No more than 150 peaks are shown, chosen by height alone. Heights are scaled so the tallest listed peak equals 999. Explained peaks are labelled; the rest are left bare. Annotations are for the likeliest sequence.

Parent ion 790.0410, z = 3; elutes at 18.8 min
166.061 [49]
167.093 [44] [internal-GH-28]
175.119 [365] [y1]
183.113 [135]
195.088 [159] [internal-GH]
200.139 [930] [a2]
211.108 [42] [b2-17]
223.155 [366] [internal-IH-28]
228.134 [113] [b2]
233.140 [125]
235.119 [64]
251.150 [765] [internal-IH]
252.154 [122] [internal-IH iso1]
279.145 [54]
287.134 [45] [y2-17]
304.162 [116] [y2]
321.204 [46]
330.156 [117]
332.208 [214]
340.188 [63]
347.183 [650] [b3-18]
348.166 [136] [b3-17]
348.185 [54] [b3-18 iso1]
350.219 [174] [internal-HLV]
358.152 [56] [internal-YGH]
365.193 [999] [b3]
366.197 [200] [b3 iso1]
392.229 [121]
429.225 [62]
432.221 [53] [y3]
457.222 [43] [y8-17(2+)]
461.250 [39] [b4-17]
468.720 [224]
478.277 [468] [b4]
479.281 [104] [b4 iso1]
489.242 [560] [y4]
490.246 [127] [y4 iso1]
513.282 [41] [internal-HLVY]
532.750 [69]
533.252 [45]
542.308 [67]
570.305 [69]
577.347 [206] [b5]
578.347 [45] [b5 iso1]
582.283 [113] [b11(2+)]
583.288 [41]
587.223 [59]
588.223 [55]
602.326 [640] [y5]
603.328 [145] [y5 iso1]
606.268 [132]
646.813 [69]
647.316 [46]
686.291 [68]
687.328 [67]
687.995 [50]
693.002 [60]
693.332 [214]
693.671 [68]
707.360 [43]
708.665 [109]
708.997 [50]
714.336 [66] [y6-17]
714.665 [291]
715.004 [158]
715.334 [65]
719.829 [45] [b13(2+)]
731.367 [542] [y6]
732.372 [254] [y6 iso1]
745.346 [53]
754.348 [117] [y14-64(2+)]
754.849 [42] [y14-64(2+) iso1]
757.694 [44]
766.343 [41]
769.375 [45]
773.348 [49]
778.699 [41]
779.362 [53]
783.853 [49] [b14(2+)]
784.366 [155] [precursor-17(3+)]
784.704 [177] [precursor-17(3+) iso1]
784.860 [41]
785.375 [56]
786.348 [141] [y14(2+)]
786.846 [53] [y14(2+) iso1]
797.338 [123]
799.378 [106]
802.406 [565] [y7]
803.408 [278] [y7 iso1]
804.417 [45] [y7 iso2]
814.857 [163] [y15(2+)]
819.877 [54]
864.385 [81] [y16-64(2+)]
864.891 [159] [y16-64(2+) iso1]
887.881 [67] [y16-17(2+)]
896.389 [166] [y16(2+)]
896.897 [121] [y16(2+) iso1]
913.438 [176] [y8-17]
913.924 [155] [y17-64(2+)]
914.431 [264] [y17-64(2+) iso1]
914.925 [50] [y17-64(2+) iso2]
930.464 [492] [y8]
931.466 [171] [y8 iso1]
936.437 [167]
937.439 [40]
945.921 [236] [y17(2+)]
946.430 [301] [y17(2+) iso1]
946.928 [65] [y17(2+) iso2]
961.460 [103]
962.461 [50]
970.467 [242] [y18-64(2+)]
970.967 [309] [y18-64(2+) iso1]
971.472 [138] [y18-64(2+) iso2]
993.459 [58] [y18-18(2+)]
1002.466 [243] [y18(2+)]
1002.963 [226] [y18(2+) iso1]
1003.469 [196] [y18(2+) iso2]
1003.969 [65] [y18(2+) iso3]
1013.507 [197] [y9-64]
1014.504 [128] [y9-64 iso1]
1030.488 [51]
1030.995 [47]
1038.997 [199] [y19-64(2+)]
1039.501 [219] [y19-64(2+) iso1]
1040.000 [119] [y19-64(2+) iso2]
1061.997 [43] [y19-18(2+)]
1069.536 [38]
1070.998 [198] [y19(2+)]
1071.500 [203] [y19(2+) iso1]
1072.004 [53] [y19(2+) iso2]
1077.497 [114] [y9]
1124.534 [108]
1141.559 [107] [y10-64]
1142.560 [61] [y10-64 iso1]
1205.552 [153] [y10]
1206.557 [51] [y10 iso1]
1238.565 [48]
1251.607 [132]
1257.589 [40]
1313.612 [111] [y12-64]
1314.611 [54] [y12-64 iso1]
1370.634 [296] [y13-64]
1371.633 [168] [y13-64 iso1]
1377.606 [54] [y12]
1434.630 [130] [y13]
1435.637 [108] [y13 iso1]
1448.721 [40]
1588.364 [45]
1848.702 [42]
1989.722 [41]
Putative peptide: NIHLVYGHGGDQM[+15.9949]QAELGQER
Conf.: 0.99
Modified residues: oxidation on M13
Formula: C99H154N32O34S
Matched intensity: 78%
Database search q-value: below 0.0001
Stretches of unproven order: N1-I2, G10-D11

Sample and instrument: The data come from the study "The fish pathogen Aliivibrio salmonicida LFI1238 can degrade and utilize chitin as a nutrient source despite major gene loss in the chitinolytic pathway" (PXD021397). The specimen is from Aliivibrio salmonicida LFI1238. Recorded for this sample: strain: LFI1238; medium: minimal medium with 1% beta-chitin as sole carbon source; time: mid-exponential phase. The protease here was trypsin. Instrument used: Q Exactive. Fragmentation used: HCD.